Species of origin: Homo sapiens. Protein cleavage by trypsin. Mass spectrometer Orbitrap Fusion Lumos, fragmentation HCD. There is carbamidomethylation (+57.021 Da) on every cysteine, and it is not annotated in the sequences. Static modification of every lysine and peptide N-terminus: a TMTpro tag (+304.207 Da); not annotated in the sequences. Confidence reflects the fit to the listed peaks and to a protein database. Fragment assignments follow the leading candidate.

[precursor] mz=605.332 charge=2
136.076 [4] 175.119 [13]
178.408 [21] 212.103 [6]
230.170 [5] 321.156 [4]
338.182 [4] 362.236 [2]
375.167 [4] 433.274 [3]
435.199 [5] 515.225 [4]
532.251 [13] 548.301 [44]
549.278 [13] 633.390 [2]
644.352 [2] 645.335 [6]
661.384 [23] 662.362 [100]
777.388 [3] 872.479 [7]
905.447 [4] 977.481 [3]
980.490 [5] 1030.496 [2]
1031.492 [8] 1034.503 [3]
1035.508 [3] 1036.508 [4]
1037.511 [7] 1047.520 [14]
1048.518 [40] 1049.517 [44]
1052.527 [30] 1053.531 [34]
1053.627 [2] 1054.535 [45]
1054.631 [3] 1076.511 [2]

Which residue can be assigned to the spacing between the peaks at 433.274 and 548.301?
Delta = 115.027; match: aspartate (D) (residue mass 115.027).

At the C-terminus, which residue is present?
Arginine, R.

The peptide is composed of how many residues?
Residues: 8.

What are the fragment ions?
y1 +R	175.119
y2 +Y	338.182
y4 +PN	549.278
y5 +L	662.362
y6 +D	777.388
b1 +G	362.236
b2 +A	433.274
b3 +D	548.301
b4 +L	661.384
b6 +PN	872.479
y2-17	321.156
y3-17	435.199
y4-17	532.251
y5-17	645.335
a4	633.390
int(PN)	212.103
int(PNY)	375.167
Imm-Y	136.076

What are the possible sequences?
1. GADLPNYR (99%)

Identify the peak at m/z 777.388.
m/z 777.388 is labelled y6, which refers to the last 6 residues (DLPNYR), charge 1+.

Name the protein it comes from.
Nuclear migration protein nudC (NUDC, Q9Y266), residues 166 to 173.